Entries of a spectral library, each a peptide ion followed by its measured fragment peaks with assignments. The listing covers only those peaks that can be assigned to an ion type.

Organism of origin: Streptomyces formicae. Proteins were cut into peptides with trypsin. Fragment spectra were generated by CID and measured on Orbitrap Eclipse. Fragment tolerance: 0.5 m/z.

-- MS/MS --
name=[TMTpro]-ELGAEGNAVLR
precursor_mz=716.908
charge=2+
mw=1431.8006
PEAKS
- 406.23/0.11 a1
- 434.20/0.54 b1
- 547.28/0.34 b2
- 604.44/0.15 b3
- 629.41/0.50 y6
- 630.37/0.13 y6 isotope
- 657.34/0.23 b4-H2O
- 675.37/0.22 b4
- 707.85/1.00 p-H2O^2
- 804.42/0.57 b5
- 829.46/0.09 y8
- 886.38/0.39 y9
- 887.35/0.10 y9 isotope
- 982.49/0.12 y10-NH3
- 999.54/0.95 y10
- 1000.50/0.13 y10 isotope
- 1046.53/0.15 b8
- 1128.60/0.17 b9-NH3
- 1145.53/0.36 b9
- 1258.70/0.50 b10
- 1259.66/0.12 b10 isotope
How sure: 99%

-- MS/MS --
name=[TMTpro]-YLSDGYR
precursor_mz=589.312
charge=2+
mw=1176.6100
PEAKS
- 395.25/1.00 y3
- 396.22/0.06 y3 isotope
- 468.28/0.06 b1
- 492.32/0.06 y4-H2O
- 510.24/0.08 y4
- 563.53/0.11 b2-H2O
- 580.31/0.37 p-H2O^2
- 668.53/0.04 b3
- 710.28/0.04 y6
- 783.48/0.84 b4
- 784.57/0.06 b4 isotope
- 840.34/0.06 b5
- 1003.56/0.20 b6
How sure: 99%